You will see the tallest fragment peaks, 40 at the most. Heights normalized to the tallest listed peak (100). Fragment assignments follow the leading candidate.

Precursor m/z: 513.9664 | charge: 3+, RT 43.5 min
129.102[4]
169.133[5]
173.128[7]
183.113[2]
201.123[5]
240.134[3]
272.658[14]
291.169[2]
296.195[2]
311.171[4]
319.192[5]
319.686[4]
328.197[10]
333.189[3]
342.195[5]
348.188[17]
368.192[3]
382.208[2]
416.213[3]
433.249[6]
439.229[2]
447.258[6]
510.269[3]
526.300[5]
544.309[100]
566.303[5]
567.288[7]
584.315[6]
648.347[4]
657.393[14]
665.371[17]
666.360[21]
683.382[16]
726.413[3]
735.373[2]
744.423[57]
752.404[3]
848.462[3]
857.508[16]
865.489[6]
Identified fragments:
291.169 → y3 +GSK
348.188 → y4 +G
447.258 → y5 +V
544.309 → y6 +P
272.658 → y6++
657.393 → y7 +L
744.423 → y8 +S
857.508 → y9 +I
584.315 → b6
683.382 → b7 +V
342.195 → b7++
129.102 → y1-H2O
526.300 → y6-H2O
726.413 → y8-H2O
240.134 → b2-NH3
368.192 → b3-NH3
439.229 → b4-NH3
510.269 → b5-NH3
566.303 → b6-H2O
567.288 → b6-NH3
665.371 → b7-H2O
666.360 → b7-NH3
333.189 → b7-H2O++
865.489 → b9-H2O
433.249 → b9-H2O++
173.128 → IS-CO internal
183.113 → IS-H2O internal
201.123 → IS internal
311.171 → PVGG internal
328.197 → KQA internal
Candidates, best first: {"QKQAAGVISLPVGGSK": "99%"}
Elemental formula: C67H118N20O21
Mass error: -0.4 ppm
Cleavages seen: 8 of 15
Organism: Homo sapiens
Residues the ladder does not order: Q1-G6, G14-K16

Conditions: In terms of species, the sample is from Homo sapiens. The digest was prepared with trypsin. Fragmented by HCD.